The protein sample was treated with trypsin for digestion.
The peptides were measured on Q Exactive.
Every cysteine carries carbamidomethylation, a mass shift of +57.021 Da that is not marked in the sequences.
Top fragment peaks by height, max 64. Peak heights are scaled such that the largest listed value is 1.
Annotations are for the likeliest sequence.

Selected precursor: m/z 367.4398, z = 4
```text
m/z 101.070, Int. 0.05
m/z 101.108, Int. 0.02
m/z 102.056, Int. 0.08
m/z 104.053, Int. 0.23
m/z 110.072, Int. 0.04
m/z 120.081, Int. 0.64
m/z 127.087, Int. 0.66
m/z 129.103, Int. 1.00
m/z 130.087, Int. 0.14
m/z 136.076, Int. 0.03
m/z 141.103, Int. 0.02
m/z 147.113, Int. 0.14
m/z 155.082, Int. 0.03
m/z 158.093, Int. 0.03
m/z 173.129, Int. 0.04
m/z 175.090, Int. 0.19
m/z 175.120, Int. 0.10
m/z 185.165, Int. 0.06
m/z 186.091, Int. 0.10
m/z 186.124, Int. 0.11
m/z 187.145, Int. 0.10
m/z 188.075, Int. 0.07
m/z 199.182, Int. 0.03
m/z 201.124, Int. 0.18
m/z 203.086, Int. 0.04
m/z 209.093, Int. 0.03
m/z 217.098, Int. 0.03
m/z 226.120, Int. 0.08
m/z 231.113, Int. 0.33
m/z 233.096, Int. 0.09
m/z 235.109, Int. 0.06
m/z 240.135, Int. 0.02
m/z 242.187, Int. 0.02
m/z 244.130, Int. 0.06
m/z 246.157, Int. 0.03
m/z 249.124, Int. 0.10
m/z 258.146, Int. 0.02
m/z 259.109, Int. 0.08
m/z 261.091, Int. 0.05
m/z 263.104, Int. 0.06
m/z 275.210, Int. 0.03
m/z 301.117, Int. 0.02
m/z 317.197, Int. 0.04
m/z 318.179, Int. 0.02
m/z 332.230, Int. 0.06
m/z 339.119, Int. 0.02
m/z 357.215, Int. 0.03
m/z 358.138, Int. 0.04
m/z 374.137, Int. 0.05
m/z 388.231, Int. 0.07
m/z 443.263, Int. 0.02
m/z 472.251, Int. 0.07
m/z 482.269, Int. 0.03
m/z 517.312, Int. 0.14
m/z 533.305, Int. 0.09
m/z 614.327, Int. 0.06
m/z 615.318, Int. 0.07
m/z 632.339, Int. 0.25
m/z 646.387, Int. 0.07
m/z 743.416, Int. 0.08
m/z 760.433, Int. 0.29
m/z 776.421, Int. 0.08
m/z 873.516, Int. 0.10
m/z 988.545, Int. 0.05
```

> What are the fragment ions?
mz,ion
147.11,y1 +K
275.21,y2 +K
332.23,y3 +G
517.31,y5 +GQ
632.34,y6 +D
760.43,y7 +K
873.52,y8 +I
988.55,y9 +D
203.09,b2 +AM
129.10,y1-18
130.09,y1-17
443.26,y4-17
614.33,y6-18
615.32,y6-17
175.09,a2
301.12,DGQ internal
357.22,DIK internal
358.14,DGQG internal
101.07,imm Q
101.11,imm K
102.06,imm E
104.05,imm M
120.08,imm F

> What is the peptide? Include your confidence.
AMEFDIKDGQGKK 99%

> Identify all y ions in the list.
y1, y2, y3, y5, y6, y7, y8 and y9.